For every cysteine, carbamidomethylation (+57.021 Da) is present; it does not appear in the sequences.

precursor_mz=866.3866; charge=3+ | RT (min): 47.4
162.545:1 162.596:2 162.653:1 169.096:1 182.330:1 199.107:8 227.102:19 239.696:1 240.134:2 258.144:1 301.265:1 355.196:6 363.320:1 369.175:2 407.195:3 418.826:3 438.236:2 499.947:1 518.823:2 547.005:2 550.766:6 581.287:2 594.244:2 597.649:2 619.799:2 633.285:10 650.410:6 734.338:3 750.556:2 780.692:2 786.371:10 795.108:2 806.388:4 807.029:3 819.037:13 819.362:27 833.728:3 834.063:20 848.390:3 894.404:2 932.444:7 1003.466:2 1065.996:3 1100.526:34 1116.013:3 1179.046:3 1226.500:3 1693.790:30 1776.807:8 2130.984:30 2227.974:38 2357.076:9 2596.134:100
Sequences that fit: {"AAPEPEKT[Phospho]PETEHPAGELPEMEK": 0.95}
Modified residues: phosphorylation on T8
Precursor mass error: -0.9 ppm
Bonds covered: 9 of 22
Observed mass: 2596.138 Da
Stretches of unproven order: A1-P3, P5-T8, P9-E10, T11-H13, G16-L18, P19-E20, M21-K23
Peak assignments:
mz,ion
1100.526,y10
2130.984,y19-98
1693.790,y15
633.285,y5
2357.076,y21-98
1776.807,y16-98
932.444,y8
550.766,y10^2+
355.196,int PEK
806.388,b8-98
734.338,y13^2+
833.728,p-98^3+
1179.046,y21-98^2+
1065.996,y19-98^2+
407.195,y3
1003.466,y9
240.134,b3
581.287,int PEPEK
369.175,b4
258.144,y2-18

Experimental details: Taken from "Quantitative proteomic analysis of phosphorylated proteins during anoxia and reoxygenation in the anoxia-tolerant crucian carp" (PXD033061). This one is from Carassius carassius. Sample details: material: brain; extract: phosphopeptides (TiO2 enrichment). enzyme=trypsin. Acquisition was done on Q Exactive.